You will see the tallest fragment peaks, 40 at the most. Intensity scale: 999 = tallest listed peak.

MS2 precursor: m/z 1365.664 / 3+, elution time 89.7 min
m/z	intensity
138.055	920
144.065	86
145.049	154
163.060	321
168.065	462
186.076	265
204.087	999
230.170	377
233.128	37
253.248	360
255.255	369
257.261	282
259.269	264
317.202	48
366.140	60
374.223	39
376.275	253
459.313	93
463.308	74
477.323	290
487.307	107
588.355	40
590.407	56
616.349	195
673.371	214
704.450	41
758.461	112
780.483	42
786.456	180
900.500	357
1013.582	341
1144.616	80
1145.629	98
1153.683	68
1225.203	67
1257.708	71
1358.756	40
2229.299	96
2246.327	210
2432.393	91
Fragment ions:
376.275: y1
477.323: y2
590.407: y3
704.450: y4
317.202: b1
374.223: b2
487.307: b3
616.349: b4
673.371: b5
786.456: b6
900.500: b7
1013.582: b8
1144.616: b9
1257.708: b10
1358.756: b11
758.461: y5-NH3
459.313: a3
588.355: a4
138.055: oxonium HexNAc fragment
144.065: oxonium HexNAc fragment
168.065: oxonium HexNAc-2H2O
186.076: oxonium HexNAc-H2O
204.087: oxonium HexNAc
366.140: oxonium HexHexNAc
1225.203: Y1^2
2246.327: Y0
230.170: intact tag
1145.629: b9+i
Assignment: (tmt)-SGLEGLNLMLTLANITK(tmt) carrying about 1849 Da of N-glycan of unsettled composition
P(correct): 0.90
Observed mass: 4093.970 Da

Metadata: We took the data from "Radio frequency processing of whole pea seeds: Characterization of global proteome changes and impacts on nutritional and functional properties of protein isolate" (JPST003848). Origin (species): Lathyrus oleraceus subsp. oleraceus. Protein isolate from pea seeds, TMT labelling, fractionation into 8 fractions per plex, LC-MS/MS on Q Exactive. Experimental condition: material: seed protein isolate. The digestion used trypsin. Instrument of acquisition: Q Exactive.